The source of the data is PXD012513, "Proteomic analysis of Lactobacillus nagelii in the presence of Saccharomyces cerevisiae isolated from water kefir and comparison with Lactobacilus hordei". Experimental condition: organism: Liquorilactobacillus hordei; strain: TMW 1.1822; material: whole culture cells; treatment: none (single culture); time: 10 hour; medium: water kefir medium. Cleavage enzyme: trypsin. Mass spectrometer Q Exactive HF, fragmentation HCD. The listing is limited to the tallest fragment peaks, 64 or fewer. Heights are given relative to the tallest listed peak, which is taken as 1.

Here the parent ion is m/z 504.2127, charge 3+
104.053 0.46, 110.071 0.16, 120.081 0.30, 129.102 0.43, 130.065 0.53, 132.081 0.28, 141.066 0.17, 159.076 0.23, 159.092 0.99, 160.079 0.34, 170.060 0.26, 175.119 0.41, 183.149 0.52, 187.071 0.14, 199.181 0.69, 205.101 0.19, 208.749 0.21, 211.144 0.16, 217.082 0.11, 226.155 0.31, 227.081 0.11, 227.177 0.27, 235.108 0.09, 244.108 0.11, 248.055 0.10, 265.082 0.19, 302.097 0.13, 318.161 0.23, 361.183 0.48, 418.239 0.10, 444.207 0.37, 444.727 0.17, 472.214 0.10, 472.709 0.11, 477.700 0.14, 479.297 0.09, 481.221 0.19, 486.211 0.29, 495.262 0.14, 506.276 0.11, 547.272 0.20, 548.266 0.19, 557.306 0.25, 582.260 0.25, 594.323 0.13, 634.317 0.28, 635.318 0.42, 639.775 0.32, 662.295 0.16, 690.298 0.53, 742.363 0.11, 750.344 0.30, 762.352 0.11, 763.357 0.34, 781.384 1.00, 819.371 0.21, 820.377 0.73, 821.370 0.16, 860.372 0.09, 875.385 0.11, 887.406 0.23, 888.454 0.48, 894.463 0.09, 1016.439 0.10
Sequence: MTDFEHDESIMR, probability 0.99
Theoretical neutral mass: 1509.6228 Da
Mass error: -4.3 ppm
Intensity explained: 25%
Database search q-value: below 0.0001
From protein: GTPase Obg (obgE, A0A3S6QQ17)
Organism: Liquorilactobacillus hordei
Precursor neutral mass: 1509.616 Da
Order taken from the database: S9-M11
Fragment ions:
- 104.053: imm. M
- 110.071: imm. H
- 120.081: imm. F
- 175.119: y1
- 205.101: a2
- 318.161: y5²⁺
- 444.207: y7²⁺
- 506.276: y4
- 582.260: y9²⁺
- 635.318: y5
- 639.775: y10²⁺
- 690.298: y11²⁺
- 750.344: y6
- 887.406: y7
- 1016.439: y8